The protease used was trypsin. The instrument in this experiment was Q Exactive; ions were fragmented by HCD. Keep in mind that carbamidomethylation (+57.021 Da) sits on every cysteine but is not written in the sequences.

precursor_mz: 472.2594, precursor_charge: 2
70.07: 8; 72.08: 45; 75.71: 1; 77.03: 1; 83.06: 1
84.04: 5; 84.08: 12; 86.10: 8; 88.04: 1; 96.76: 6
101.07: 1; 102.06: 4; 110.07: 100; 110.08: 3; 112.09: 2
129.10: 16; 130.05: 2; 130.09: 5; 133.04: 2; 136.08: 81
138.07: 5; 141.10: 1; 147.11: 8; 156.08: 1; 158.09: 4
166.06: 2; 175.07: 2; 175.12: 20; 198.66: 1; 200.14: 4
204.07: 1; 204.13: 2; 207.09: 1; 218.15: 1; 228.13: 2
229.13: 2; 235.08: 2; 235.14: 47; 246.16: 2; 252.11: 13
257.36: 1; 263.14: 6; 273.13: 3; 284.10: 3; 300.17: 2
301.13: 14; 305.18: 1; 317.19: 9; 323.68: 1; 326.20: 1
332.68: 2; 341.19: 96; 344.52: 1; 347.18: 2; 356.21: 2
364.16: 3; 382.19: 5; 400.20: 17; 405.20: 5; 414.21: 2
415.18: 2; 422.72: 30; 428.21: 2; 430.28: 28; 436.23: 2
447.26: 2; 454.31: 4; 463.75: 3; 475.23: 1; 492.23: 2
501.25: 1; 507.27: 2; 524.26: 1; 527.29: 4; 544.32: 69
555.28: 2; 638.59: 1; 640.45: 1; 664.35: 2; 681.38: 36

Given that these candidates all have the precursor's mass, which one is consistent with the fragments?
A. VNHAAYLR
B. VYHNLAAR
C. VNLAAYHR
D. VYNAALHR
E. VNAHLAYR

Answer: B (VYHNLAAR). Matched ions (b and y): 2 for A, 10 for B, 3 for C, 5 for D and 2 for E.

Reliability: secure, 99%
Interpreted peaks:
175.12 y1
246.16 y2
317.19 y3
430.28 y4
544.32 y5
681.38 y6
341.19 y6++
422.72 y7++
263.14 b2
400.20 b3
158.09 y1-NH3
229.13 y2-NH3
300.17 y3-NH3
527.29 y5-NH3
664.35 y6-NH3
332.68 y6-NH3++
414.21 y7-NH3++
382.19 b3-H2O
235.14 a2
200.14 int(NL-CO)
228.13 int(NL)
252.11 int(HN)
273.13 int(YH-CO)
301.13 int(YH)
72.08 Imm-V
86.10 Imm-L/I
110.07 Imm-H
112.09 Imm-R-NH3
136.08 Imm-Y